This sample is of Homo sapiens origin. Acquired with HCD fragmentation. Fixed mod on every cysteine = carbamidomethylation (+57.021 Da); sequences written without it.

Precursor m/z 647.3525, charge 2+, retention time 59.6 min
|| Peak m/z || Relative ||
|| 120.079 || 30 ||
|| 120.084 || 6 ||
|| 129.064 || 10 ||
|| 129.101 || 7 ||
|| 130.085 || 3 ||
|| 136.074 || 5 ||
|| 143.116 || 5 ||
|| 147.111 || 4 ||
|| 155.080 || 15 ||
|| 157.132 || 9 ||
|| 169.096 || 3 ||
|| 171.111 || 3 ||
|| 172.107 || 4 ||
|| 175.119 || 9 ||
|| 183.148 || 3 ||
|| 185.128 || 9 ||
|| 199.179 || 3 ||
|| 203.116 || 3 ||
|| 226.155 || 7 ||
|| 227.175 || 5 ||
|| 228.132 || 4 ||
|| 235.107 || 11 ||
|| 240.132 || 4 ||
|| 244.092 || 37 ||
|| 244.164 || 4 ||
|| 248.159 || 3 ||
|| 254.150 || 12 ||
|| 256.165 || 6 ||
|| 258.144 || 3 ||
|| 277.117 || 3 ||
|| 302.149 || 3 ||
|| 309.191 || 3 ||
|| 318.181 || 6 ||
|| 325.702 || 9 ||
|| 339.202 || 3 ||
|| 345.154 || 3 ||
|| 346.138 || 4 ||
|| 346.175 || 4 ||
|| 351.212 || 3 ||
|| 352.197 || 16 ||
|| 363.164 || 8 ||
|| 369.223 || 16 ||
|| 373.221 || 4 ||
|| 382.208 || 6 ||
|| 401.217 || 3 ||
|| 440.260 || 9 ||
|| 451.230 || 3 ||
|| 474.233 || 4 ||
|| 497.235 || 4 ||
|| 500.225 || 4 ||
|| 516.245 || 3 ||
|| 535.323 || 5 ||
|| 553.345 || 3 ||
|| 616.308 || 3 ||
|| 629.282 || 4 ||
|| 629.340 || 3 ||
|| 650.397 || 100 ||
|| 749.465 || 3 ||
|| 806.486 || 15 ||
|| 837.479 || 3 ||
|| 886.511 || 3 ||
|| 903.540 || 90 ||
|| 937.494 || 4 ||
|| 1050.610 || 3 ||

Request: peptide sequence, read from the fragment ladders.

The precursor at m/z 647.3525 with charge 2+ has a neutral mass of 1292.690 Da.

y fragments, read from the C-terminus, starting with one water and one proton (19.018):
y1 175.119: +156.101 = R
y3 369.223: +194.104 = tentatively P + P
y4 440.260: +71.037 = A
y5 553.345: +113.085 = L/I
y6 650.397: +97.052 = P
y7 749.465: +99.068 = V
y8 806.486: +57.021 = G
y9 903.540: +97.054 = P
y10 1050.610: +147.070 = F
MH+ exceeds the last y ion by 243.09, corresponding to a gap, perhaps D + Q, or E + N, or G + W

b ions in order from the N-terminus, measured from a proton (1.007):
b? 129.064: +128.057 = a gap, perhaps Q, or A + G
b? 244.092: +115.028 = D

Combined: <gap 128.057>DFPGVPLA<gap 194.104>R. These steps give only the mass of each gap. Each L may be isoleucine.

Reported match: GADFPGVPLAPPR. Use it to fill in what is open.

128.057: GA, 128.059 by calculation
194.104: PP, 194.106 by calculation
Peptide mass: 1292.688 Da (calculated).

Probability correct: 99%
Peak identities: {"120.079": "immonium F", "129.064": "b2", "155.080": "int. PG", "157.132": "int. LA-CO", "169.096": "int. AP", "175.119": "y1", "185.128": "int. LA", "244.092": "b3", "254.150": "int. PGV", "302.149": "int. FPG", "325.702": "y6^2", "351.212": "y3-H2O", "352.197": "y3-NH3", "369.223": "y3", "401.217": "int. FPGV", "440.260": "y4", "535.323": "int. PGVPLA", "553.345": "y5", "650.397": "y6", "749.465": "y7", "806.486": "y8", "886.511": "y9-NH3", "903.540": "y9", "1050.610": "y10"}